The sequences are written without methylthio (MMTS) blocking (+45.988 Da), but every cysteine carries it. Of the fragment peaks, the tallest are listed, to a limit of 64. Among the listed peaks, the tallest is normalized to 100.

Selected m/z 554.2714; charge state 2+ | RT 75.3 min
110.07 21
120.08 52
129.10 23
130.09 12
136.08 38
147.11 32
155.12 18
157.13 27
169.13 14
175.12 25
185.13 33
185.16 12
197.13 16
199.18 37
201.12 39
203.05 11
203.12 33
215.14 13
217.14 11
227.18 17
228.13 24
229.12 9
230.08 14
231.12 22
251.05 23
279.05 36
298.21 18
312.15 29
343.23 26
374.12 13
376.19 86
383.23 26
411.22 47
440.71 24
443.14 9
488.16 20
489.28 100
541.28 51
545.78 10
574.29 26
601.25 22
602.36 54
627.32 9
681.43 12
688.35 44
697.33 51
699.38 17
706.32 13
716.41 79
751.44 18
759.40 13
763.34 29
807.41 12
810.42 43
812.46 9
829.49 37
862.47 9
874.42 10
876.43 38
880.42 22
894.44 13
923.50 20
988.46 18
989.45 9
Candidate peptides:
1. ECLNLLSNR, probability 0.99
Calculated mass: 1106.5212 Da; Error: +6.3 ppm; Share of listed intensity explained: 31%; Cleavages seen: 6 of 8; From protein: Metaxin (Mtx3, A0ABK0LPS2); Precursor neutral mass: 1106.528 Da; Residues the ladder does not order: E1-C2, S7-N8
Peak identities: 489.28 [y4] | 376.19 [y3] | 716.41 [y6] | 602.36 [y5] | 829.49 [y7] | 279.05 [b2] | 175.12 [y1] | 251.05 [a2] | 601.25 [b5-H2O] | 488.16 [b4-H2O] | 699.38 [y6-NH3] | 374.12 [b3-H2O] | 812.46 [y7-NH3]

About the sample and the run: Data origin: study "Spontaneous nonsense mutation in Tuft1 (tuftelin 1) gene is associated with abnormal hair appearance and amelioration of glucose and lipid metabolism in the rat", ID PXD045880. Sampled organism(s): Rattus norvegicus. Digestion protease: trypsin. The instrument was Orbitrap Exploris 480, and the fragmentation method was HCD.